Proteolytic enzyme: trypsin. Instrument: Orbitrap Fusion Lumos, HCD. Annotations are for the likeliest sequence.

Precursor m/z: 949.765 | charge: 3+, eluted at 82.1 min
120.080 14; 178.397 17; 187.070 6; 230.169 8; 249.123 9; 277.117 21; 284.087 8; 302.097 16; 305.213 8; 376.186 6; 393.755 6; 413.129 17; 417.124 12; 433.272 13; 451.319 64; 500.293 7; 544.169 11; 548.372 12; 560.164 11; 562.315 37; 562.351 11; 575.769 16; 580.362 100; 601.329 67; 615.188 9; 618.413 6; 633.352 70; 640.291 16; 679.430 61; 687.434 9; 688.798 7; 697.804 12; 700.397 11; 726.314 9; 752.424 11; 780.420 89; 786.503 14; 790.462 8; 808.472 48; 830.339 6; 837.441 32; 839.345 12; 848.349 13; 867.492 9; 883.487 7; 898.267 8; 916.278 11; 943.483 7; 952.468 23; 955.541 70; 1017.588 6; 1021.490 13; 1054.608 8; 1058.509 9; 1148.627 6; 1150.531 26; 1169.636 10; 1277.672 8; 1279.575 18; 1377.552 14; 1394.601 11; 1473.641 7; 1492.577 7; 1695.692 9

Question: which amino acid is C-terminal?
K = lysine.

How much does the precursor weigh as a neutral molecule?
It comes to 2846.273 Da, via (m/z − 1.00728) × 3.

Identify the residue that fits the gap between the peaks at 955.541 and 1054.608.
Gap of 99.067 observed, consistent with residue mass 99.068 for valine (V).

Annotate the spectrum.
120.080 imm F, 187.070 internal GE, 249.123 internal FE-CO, 277.117 internal FE, 284.087 internal EDG-H2O, 302.097 internal EDG, 305.213 tag ion, 376.186 internal VFE, 417.124 internal DGED, 433.272 b2, 451.319 y1, 562.315 b3, 562.351 y2-H2O, 580.362 y2, 633.352 b4, 679.430 y3, 752.424 a5, 780.420 b5, 790.462 y4-H2O, 808.472 y4, 837.441 b6, 952.468 b7, 955.541 y5, 1021.490 b8-H3PO4, 1054.608 y6, 1150.531 b9-H3PO4, 1169.636 y7, 1279.575 b10-H3PO4, 1377.552 b10, 1394.601 b11-H3PO4, 1492.577 b11, 1695.692 b14-H3PO4

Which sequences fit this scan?
(tmtpro)-GAEAFGDS(ph)EEDGEDVFEVEK(tmtpro)
Conf.: 99%

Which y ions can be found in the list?
y1, y2, y3, y4, y5, y6 and y7.

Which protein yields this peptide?
M-phase phosphoprotein 8 (MPHOSPH8, Q99549), residues 44 to 63.